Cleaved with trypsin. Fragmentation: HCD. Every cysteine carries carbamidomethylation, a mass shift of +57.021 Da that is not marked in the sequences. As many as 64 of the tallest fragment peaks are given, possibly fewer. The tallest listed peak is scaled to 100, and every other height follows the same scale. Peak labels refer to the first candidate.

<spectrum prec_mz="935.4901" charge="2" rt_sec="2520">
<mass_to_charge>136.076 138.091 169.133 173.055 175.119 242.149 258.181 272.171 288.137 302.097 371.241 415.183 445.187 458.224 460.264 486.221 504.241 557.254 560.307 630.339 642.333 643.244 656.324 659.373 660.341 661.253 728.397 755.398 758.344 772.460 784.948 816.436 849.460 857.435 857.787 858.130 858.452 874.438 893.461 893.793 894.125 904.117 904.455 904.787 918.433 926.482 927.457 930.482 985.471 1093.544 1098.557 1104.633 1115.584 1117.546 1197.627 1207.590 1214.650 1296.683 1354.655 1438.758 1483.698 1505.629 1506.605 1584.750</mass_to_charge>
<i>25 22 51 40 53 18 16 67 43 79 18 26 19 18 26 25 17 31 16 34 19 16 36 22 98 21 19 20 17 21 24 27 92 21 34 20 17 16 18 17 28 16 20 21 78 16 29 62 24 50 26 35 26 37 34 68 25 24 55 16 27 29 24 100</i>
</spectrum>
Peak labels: y1 +R = 175.119 | y3 +RE = 460.264 | y5 +AE = 660.341 | y7 +VD = 874.438 | y9 +LQ = 1115.584 | y10 +V = 1214.650 | y13 2+ +AAV = 728.397 | y14 2+ +I = 784.948 | y15 2+ +E = 849.460 | b2 +GD = 173.055 | b3 +E = 302.097 | b4 +I = 415.183 | b5 +A = 486.221 | b6 +A = 557.254 | b7 +V = 656.324 | b8 +V = 755.398 | y5-H2O = 642.333 | y6-NH3 = 758.344 | y8-NH3 = 985.471 | y9-NH3 = 1098.557 | y10-NH3 = 1197.627 | y11-NH3 = 1296.683 | y13-NH3 = 1438.758 | a5 = 458.224 | precursor-H2O 2+ = 926.482 | internal-AAV = 242.149
Peptide call: GDEIAAVVLQVDAERER
Chance of being right: 99%
Molecular formula: C78H132N24O29
Theoretical neutral mass: 1868.9592 Da
Error: +3.4 ppm
Explained intensity: 41%
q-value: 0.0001
Residues whose order the peaks leave open: G1-D2, L9-Q10, V11-D12, A13-E14, R15-E16